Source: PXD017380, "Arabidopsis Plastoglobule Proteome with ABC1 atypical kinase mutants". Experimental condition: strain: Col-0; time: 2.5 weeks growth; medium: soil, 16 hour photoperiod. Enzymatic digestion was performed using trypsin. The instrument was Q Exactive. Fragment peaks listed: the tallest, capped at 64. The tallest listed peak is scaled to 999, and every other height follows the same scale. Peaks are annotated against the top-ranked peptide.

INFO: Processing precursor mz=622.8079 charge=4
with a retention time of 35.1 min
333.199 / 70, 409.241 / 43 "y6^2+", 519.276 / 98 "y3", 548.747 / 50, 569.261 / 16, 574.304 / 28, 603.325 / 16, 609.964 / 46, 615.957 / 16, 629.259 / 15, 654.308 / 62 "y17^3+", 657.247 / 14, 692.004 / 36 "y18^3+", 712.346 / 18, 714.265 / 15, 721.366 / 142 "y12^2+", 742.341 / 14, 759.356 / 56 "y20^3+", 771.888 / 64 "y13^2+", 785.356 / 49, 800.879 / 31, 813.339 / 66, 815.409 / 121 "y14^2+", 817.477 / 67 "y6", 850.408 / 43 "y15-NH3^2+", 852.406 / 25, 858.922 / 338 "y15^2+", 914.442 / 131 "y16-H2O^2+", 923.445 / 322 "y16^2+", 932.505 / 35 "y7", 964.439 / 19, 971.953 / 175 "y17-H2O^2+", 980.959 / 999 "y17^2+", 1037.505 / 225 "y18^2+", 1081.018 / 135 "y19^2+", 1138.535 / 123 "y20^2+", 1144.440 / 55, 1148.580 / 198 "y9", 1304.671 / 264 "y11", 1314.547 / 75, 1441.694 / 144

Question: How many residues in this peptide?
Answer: Length: 22 residues.

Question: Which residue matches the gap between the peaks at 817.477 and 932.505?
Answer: The peaks are 115.028 apart, matching aspartate (D) with residue mass 115.027.

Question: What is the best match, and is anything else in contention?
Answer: VLDSLDESSTHGVSEDGLKWWK
Conf.: very high, 99%

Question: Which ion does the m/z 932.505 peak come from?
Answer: m/z 932.505 is due to y7, that is, the last 7 residues (DGLKWWK), charge 1+.

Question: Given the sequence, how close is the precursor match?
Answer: A theoretical m/z of 622.8052 puts the error at +4.3 ppm.